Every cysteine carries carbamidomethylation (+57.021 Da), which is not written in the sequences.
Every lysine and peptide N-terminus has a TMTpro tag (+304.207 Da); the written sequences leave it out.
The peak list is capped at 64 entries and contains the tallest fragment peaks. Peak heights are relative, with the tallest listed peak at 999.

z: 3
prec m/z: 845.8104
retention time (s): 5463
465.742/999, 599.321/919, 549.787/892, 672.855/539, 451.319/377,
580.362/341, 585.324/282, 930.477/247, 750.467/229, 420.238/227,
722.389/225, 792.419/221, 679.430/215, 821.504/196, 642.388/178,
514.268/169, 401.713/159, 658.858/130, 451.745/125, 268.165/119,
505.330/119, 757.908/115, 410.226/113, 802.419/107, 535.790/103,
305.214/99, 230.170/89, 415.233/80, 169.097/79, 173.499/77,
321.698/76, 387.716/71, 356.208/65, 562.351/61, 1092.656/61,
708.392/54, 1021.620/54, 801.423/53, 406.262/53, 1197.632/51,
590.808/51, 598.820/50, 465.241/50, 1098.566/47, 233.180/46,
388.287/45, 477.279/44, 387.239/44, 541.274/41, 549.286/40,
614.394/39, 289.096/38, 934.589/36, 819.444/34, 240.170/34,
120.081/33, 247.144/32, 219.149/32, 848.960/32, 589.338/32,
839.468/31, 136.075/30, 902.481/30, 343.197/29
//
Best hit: TVHCQPAVFVASLAAVEK [99%]
Chemical formula: C102[13C]14H189N25[15N]4O31S
Theoretical neutral mass: 2534.4176 Da
Matched intensity: 80%
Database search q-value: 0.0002
Species: Rattus norvegicus
Stretches of unproven order: none
Fragment ions:
mz,ion
120.081,immonium F
169.097,int. PA
219.149,int. VF-CO
247.144,int. VF
268.165,int. PAV
289.096,int. CQ
305.214,cleaved tag
321.698,b3²⁺
343.197,int. ASLA
401.713,b4²⁺
406.262,b1
415.233,int. PAVF
451.319,y1
465.742,b5²⁺
505.330,b2
514.268,b6²⁺
541.274,b7-NH3²⁺
549.787,b7²⁺
562.351,y2-H2O
580.362,y2
590.808,b8-NH3²⁺
599.321,b8²⁺
614.394,a3
642.388,b3
672.855,b9²⁺
679.430,y3
722.389,b10²⁺
750.467,y4
757.908,b11²⁺
792.419,b12-H2O²⁺
801.423,b12²⁺
802.419,b4
821.504,y5
848.960,b13-H2O²⁺
902.481,a5
930.477,b5
934.589,y6
1021.620,y7
1092.656,y8
1098.566,b7
1197.632,b8

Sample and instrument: organism=Rattus norvegicus. The sample: material: whole brain. Protease: trypsin. Setup: Orbitrap Fusion, HCD.